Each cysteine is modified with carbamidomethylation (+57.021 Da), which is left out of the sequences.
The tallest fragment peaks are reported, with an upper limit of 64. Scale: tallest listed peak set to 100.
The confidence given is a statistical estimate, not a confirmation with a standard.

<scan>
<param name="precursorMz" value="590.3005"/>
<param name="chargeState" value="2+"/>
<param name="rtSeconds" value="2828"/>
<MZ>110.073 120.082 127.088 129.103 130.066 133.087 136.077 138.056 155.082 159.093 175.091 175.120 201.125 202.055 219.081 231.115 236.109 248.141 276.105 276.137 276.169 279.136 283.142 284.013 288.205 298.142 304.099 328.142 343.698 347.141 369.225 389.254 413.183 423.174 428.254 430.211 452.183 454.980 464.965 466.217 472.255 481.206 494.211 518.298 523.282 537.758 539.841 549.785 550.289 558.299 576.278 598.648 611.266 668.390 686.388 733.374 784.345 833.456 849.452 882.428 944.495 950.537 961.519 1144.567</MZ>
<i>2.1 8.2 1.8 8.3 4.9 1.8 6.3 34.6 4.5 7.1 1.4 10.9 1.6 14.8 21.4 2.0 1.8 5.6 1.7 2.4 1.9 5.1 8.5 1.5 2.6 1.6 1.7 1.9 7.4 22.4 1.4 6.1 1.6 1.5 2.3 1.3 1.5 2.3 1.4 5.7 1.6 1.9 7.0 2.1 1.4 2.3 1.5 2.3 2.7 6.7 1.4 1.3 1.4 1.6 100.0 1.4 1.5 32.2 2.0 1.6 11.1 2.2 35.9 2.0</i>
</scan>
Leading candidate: AM(ox)QFPAELTR
Certainty: firm
Modifications: oxidation on M2
Theoretical neutral mass: 1178.5754 Da
Precursor mass error: +9.4 ppm
Source protein: Adhesion G-protein coupled receptor G5 (ADGRG5, Q8IZF4)
Position in protein: 110-119
Organism: Homo sapiens
Observed mass: 1178.586 Da
Assigned peaks:
120.082: F immonium
155.082: b2-CH4SO
175.120: y1
219.081: b2
248.141: internal-QF-CO
276.105: internal-M(ox)Q
276.137: internal-QF
276.169: y2
283.142: b3-CH4SO
298.142: internal-PAE
343.698: y6++
347.141: b3
389.254: y3
423.174: internal-M(ox)QF
430.211: b4-CH4SO
466.217: a4
472.255: y8-H2O++
494.211: b4
518.298: y4
558.299: precursor-CH4SO++
686.388: y6
833.456: y7
944.495: y8-NH3
961.519: y8

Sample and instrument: This one is from Homo sapiens. Tandem mass spectra were obtained by HCD.